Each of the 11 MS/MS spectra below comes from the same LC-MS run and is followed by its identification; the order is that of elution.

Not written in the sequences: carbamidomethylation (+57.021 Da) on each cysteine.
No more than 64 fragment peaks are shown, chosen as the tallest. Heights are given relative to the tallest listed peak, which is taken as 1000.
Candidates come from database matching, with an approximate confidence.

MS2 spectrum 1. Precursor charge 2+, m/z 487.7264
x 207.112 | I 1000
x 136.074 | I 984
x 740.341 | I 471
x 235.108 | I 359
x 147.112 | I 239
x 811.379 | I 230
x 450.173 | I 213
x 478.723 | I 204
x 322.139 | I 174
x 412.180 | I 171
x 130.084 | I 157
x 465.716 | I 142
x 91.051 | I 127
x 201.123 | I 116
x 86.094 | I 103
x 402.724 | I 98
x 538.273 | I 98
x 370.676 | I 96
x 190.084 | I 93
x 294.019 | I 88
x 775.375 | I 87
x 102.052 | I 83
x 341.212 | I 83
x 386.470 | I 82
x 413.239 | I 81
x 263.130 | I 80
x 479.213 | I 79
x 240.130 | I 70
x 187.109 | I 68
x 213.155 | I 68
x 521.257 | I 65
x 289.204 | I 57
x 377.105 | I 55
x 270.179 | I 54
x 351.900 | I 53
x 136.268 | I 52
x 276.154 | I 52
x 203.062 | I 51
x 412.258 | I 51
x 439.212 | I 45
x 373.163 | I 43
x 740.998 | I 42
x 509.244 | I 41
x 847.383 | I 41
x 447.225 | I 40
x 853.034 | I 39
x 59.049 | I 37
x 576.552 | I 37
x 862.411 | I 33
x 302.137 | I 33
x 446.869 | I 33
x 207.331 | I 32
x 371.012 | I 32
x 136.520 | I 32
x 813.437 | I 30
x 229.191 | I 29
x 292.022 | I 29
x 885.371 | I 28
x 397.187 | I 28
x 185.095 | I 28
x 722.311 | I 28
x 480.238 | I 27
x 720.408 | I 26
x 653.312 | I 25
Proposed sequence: YASDVYEK (confidence 99%)
Protein: Superoxide dismutase (L484_011225, W9RUJ9)
Location: 220-227
Peaks accounted for: 130.08 (y1-NH3), 136.07 (Imm-Y), 147.11 (y1), 207.11 (a2), 235.11 (b2), 276.15 (y2), 322.14 (b3), 370.68 (y6++), 397.19 (y7-H2O++), 478.72 (precursor-H2O++), 479.21 (precursor-NH3++), 521.26 (y4-NH3), 653.31 (y5), 740.34 (y6), 811.38 (y7)

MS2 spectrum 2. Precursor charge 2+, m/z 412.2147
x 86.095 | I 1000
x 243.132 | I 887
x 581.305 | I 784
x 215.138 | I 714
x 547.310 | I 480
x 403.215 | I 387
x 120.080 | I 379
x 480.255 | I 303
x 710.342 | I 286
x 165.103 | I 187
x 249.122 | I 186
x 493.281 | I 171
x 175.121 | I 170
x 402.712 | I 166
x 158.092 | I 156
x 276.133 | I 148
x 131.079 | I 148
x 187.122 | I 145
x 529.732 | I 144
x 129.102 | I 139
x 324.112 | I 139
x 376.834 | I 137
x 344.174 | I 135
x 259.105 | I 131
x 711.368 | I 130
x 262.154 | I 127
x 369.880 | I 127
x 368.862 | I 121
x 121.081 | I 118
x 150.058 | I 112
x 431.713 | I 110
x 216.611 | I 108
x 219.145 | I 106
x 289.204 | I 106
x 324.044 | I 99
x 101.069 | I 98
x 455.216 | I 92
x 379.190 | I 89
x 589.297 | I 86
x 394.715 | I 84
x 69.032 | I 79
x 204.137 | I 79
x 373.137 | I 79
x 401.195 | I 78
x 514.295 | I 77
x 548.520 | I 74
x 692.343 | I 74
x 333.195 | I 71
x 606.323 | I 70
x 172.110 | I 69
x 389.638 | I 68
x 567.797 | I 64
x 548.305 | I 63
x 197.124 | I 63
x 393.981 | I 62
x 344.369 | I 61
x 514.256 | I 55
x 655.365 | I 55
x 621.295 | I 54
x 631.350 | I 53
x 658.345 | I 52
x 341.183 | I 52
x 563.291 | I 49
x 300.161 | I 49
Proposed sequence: LETFASR (confidence 90%)
Protein: Acetolactate synthase (L484_001099, W9R5V6)
Location: 377-383
Peaks accounted for: 86.10 (Imm-L/I), 120.08 (Imm-F), 158.09 (y1-NH3), 175.12 (y1), 215.14 (a2), 243.13 (b2), 249.12 (int TF), 262.15 (y2), 333.20 (y3), 403.22 (precursor-H2O++), 480.26 (y4), 563.29 (y5-H2O), 581.31 (y5), 692.34 (y6-H2O), 710.34 (y6)

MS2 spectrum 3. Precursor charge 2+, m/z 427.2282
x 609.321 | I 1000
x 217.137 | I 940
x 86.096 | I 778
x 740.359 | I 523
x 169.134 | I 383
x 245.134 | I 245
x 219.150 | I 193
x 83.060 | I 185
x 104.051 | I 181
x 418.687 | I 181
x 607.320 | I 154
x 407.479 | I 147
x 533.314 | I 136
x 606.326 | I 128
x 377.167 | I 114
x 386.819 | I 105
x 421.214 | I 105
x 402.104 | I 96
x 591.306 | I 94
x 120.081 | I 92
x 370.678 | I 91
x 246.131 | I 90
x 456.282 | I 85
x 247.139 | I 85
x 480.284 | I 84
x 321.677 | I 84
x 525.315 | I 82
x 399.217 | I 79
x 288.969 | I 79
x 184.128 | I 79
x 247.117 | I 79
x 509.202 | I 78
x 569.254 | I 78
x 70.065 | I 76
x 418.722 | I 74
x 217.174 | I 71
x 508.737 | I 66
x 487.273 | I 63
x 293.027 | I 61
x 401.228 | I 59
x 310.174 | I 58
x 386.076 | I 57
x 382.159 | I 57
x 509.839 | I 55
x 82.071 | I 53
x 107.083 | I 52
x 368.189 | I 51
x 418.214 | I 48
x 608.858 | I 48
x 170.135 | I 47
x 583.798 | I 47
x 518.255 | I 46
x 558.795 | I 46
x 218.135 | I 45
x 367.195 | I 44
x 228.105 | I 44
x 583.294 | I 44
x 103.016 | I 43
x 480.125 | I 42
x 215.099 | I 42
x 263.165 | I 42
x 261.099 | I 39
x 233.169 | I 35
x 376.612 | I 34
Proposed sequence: LMELGYK (confidence 95%)
Protein: Serine hydroxymethyltransferase (L484_004124, W9SNS7)
Location: 378-384
Peaks accounted for: 86.10 (Imm-L/I), 104.05 (Imm-M), 217.14 (a2), 245.13 (b2), 310.17 (y2), 367.20 (y3), 480.28 (y4), 591.31 (y5-H2O), 609.32 (y5), 740.36 (y6)

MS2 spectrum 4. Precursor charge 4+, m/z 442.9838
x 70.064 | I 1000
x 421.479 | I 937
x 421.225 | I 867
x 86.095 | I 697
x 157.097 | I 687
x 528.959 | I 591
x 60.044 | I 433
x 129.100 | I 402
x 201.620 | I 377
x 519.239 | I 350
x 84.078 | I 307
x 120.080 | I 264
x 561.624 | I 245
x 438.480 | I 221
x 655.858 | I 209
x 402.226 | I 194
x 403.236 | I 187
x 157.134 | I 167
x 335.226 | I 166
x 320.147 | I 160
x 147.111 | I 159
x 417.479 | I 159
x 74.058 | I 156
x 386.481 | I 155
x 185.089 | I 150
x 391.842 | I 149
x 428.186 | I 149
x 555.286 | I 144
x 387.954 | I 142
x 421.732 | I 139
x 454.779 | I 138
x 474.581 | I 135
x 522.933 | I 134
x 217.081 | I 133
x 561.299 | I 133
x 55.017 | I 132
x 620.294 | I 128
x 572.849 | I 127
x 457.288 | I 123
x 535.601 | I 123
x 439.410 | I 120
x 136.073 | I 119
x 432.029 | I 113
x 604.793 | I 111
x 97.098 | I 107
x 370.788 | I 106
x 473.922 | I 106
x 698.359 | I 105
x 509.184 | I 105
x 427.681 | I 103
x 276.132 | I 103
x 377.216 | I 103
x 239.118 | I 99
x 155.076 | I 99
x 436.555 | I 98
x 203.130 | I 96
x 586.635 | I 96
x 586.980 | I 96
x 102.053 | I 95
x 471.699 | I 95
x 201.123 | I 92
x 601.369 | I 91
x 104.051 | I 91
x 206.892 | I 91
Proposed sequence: SPFQEHTDLLAKPTGK (confidence 90%)
Protein: Small ribosomal subunit protein uS5 (L484_005567, W9QVZ3)
Location: 247-262
Peaks accounted for: 60.04 (a1), 70.06 (Imm-P), 86.10 (Imm-L/I), 102.05 (Imm-E), 120.08 (Imm-F), 129.10 (y1-H2O), 147.11 (y1), 157.10 (a2), 185.09 (b2), 201.12 (y6+++), 201.62 (y4++), 402.23 (y4), 421.23 (y15++++), 421.48 (y15++++ iso1), 421.73 (y15++++ iso2), 438.48 (precursor-H2O++++), 471.70 (b8++), 519.24 (b9-H2O++), 528.96 (y14+++), 561.30 (y15+++), 601.37 (y6), 620.29 (b11++)

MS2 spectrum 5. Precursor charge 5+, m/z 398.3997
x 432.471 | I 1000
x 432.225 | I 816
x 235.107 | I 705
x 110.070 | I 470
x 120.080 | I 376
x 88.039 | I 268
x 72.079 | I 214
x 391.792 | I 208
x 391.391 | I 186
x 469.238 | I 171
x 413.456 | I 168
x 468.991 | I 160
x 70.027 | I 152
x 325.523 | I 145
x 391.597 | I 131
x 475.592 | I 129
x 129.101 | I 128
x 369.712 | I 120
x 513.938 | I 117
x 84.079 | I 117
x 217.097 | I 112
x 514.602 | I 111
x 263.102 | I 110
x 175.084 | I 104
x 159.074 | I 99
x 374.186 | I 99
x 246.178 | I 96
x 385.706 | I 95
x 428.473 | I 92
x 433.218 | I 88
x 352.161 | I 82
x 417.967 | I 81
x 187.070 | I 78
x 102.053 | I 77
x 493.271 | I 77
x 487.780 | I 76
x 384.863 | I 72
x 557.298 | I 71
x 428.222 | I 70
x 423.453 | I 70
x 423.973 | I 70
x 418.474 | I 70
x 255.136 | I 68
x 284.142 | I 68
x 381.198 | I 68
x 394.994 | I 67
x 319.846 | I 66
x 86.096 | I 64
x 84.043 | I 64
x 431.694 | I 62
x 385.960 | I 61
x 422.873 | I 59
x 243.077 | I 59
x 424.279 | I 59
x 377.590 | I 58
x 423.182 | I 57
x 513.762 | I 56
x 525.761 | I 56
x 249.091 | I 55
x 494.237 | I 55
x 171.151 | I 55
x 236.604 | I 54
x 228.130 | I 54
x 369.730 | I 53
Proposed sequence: DFGEDHEALHVVQQHVK (confidence 90%)
Protein: 40S ribosomal protein S12 (L484_013506, W9R0I8)
Location: 123-139
Peaks accounted for: 72.08 (Imm-V), 84.04 (Imm-E-H2O), 86.10 (Imm-L/I), 88.04 (a1), 110.07 (Imm-H), 120.08 (Imm-F), 129.10 (y1-H2O), 235.11 (a2), 246.18 (y2), 263.10 (b2), 325.52 (y8+++), 369.71 (y6++), 394.99 (precursor-NH3^5), 475.59 (y12+++), 487.78 (y8++), 513.94 (y13+++)

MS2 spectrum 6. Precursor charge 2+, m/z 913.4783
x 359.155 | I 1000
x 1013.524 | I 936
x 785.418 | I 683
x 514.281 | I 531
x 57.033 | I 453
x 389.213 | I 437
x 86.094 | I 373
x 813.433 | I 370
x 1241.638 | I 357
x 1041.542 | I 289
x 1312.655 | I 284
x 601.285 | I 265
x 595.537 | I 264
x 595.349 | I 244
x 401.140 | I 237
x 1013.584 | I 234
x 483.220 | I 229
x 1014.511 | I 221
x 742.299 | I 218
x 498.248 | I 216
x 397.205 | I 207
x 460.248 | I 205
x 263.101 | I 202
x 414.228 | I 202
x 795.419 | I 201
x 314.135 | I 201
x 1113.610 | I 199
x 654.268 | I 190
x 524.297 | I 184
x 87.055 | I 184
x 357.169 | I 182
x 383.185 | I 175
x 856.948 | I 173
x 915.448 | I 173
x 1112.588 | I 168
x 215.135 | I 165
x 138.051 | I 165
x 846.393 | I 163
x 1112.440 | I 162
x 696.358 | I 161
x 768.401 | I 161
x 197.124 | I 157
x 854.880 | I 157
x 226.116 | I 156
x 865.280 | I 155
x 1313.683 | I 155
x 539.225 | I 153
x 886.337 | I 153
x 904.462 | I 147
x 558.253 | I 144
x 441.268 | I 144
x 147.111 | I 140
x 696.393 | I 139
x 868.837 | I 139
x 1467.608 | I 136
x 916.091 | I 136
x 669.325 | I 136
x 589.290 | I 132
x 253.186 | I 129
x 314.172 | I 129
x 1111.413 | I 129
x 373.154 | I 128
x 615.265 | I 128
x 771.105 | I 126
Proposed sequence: LGTLEAEVVEPVEAGGQK (confidence 98%)
Protein: Heat shock protein 90 (L484_020019, W9SBQ7)
Location: 778-795
Peaks accounted for: 86.09 (Imm-L/I), 147.11 (y1), 314.17 (int LEA), 389.21 (y4), 397.21 (int PVEA), 460.25 (y5), 514.28 (b5), 589.29 (y6), 696.36 (b7-H2O), 768.40 (y8-NH3), 785.42 (y8), 795.42 (b8-H2O), 813.43 (b8), 856.95 (y17++), 904.46 (precursor-H2O++), 1013.52 (y10), 1041.54 (b10), 1112.59 (y11), 1241.64 (y12), 1312.66 (y13)

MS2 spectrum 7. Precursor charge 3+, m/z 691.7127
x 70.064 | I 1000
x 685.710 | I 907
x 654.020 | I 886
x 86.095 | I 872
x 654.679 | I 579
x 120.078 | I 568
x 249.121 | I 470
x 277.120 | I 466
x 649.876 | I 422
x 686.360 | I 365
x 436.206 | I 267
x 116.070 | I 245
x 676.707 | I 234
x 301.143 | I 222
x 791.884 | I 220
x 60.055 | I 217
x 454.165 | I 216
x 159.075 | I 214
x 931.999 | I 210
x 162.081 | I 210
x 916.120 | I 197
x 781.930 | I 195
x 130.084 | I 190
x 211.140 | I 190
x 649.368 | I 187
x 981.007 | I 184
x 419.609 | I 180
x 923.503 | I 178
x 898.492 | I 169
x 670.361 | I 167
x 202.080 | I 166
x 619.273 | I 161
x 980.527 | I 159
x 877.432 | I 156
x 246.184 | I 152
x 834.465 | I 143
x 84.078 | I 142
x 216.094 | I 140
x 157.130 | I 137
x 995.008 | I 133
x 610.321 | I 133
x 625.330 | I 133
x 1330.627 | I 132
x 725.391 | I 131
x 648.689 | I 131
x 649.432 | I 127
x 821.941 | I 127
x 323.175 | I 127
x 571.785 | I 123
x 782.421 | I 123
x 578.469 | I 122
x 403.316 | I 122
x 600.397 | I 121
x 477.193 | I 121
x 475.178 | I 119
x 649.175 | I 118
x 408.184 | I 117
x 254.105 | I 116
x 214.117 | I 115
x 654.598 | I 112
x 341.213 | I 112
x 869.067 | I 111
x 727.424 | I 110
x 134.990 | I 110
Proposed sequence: LPSNVLNSPEKDFVISSVK (confidence 90%)
Protein: ER membrane protein complex subunit 10 (L484_005580, W9S3W5)
Location: 139-157
Peaks accounted for: 70.06 (Imm-P), 86.10 (Imm-L/I), 120.08 (Imm-F), 130.08 (y1-NH3), 211.14 (b2), 246.18 (y2), 625.33 (int PSNVLN), 654.02 (y18+++), 685.71 (precursor-H2O+++), 725.39 (y13++), 781.93 (y14++), 923.50 (y17-NH3++), 932.00 (y17++), 980.53 (y18++)

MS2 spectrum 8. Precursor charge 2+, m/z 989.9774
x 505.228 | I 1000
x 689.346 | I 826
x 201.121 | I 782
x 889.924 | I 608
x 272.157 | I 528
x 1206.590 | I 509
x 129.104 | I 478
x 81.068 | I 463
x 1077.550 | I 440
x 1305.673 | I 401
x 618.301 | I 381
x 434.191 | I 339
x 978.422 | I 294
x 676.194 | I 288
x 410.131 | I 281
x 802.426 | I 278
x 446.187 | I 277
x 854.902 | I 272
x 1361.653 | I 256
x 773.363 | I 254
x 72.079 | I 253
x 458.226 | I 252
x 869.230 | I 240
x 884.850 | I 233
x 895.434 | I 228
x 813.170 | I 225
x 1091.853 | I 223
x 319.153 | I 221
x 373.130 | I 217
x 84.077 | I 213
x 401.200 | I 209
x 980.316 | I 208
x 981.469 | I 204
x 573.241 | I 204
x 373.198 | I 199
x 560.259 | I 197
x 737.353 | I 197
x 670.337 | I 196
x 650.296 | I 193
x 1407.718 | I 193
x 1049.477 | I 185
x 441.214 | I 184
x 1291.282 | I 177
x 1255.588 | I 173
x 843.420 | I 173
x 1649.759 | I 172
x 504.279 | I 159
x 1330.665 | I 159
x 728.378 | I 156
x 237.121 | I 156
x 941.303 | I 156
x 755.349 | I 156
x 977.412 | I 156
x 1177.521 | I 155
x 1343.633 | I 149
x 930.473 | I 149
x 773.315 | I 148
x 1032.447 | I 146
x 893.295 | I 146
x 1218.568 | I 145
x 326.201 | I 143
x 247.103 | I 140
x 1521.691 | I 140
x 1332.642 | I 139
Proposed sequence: SLAEGDTVEFQIAIADDGK (confidence 90%)
Protein: Glycine-rich protein 2 (L484_026671, W9SMZ6)
Location: 45-63
Peaks accounted for: 72.08 (Imm-V), 201.12 (b2), 272.16 (b3), 401.20 (b4), 434.19 (y4), 458.23 (b5), 505.23 (y5), 573.24 (b6), 618.30 (y6), 689.35 (y7), 755.35 (b8-H2O), 773.36 (b8), 802.43 (y8), 889.92 (y17++), 930.47 (y9), 981.47 (precursor-NH3++), 1049.48 (b10), 1077.55 (y10), 1177.52 (b11), 1206.59 (y11), 1305.67 (y12), 1343.63 (b13-H2O), 1361.65 (b13)

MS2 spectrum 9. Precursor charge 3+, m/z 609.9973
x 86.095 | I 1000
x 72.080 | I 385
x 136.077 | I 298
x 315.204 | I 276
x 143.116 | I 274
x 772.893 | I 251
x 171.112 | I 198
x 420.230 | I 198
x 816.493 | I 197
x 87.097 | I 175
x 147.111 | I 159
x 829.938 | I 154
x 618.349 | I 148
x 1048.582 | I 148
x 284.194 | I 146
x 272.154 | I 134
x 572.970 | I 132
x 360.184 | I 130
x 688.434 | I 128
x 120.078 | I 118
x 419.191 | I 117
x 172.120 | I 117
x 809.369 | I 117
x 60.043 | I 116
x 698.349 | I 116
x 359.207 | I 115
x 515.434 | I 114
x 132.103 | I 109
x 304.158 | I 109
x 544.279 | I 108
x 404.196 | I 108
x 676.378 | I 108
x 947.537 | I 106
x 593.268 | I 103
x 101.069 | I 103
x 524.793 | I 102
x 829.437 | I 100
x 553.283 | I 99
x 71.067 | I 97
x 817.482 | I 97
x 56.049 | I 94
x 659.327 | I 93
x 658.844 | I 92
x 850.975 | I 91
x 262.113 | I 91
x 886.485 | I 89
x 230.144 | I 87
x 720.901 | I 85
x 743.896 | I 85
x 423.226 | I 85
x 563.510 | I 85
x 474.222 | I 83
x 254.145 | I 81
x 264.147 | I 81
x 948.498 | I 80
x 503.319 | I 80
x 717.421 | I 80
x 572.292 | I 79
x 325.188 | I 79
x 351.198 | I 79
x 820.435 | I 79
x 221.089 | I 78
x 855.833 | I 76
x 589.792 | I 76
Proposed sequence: GLLDIHMPAYVDSIRK (confidence 99%)
Protein: beta-glucosidase (L484_009351, W9RE06)
Location: 246-261
Peaks accounted for: 72.08 (Imm-V), 86.10 (Imm-L/I), 87.10 (Imm-L/I iso1), 136.08 (Imm-Y), 143.12 (a2), 147.11 (y1), 171.11 (b2), 284.19 (b3), 325.19 (b6++), 524.79 (y9++), 618.35 (y5), 658.84 (y11++), 717.42 (y6), 772.89 (y13++), 820.44 (y14-H2O++), 829.44 (y14++), 829.94 (y14++ iso1), 948.50 (b9), 1048.58 (y9)

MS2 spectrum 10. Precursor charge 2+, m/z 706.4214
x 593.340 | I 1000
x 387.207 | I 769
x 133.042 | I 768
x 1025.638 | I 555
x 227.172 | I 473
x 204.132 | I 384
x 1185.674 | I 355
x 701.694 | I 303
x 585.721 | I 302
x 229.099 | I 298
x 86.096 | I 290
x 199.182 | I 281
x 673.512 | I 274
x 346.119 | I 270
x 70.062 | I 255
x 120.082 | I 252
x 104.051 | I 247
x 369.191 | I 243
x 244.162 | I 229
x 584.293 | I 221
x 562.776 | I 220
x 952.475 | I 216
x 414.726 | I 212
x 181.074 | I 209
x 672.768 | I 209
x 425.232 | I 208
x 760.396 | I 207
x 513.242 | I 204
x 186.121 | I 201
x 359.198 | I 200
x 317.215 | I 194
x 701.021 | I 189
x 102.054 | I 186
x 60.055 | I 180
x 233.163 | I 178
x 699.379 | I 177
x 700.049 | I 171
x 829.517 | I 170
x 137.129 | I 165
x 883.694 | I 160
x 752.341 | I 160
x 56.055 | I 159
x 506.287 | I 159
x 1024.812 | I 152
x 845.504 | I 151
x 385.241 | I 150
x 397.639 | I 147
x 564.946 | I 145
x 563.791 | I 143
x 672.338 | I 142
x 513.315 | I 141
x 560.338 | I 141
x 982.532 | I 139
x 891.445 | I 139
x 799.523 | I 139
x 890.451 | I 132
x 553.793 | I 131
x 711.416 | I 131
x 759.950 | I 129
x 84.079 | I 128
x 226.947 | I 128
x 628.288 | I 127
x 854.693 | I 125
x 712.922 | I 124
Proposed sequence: ILCPVGVIGSVIGK (confidence 90%)
Protein: KH domain-containing protein (L484_005330, W9R2V5)
Location: 43-56
Peaks accounted for: 70.06 (Imm-P), 86.10 (Imm-L/I), 133.04 (Imm-C(cam)), 199.18 (a2), 204.13 (y2), 227.17 (b2), 317.22 (y3), 369.19 (b3-H2O), 387.21 (b3), 513.32 (y11++), 560.34 (y6), 593.34 (y12++), 829.52 (y9), 1025.64 (y11), 1185.67 (y12)

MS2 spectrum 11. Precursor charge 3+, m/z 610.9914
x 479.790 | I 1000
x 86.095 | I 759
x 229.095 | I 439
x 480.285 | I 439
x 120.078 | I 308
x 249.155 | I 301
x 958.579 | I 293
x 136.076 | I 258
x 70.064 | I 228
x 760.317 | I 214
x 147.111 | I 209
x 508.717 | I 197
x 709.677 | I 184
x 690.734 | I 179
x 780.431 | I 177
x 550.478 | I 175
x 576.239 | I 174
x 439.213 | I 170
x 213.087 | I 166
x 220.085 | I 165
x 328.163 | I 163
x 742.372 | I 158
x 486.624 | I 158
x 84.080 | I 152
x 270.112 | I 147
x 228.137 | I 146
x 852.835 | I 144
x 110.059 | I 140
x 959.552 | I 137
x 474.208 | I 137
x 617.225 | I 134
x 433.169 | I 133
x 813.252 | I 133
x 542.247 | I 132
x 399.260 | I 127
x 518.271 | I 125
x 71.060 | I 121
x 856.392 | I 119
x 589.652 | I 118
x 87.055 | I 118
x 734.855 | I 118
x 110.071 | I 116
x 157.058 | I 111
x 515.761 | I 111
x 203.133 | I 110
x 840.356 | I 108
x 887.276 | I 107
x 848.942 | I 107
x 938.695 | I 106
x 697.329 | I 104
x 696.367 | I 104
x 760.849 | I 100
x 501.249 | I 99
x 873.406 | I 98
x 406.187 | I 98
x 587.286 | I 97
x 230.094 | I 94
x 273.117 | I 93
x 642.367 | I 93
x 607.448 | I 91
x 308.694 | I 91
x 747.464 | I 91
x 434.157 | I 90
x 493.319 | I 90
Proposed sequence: NNVYGPDIPNLQLFVK (confidence 90%)
Protein: alpha-D-xyloside xylohydrolase (L484_014667, W9SB70)
Location: 61-76
Peaks accounted for: 70.06 (Imm-P), 84.08 (Imm-K-NH3), 86.10 (Imm-L/I), 87.06 (a1), 120.08 (Imm-F), 136.08 (Imm-Y), 147.11 (y1), 229.10 (b2), 328.16 (b3), 433.17 (int YGPD), 479.79 (y8++), 642.37 (y11++), 747.46 (y6), 760.32 (b7), 856.39 (b8-NH3), 873.41 (b8), 958.58 (y8)

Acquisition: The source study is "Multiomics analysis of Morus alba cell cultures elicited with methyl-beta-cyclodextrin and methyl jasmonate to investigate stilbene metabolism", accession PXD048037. The sample was taken from Morus alba. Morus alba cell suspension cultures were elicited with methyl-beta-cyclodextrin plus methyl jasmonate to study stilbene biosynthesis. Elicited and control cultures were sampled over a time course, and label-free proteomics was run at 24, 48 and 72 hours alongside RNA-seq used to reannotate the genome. The sample: material: suspension culture cells; extract: total protein, phenol extraction, tryptic digest; treatment: control (unelicited); time: 72 h. Proteins were digested with trypsin. Precursors were fragmented using CID; instrument: 6550 iFunnel Q-TOF LC/MS.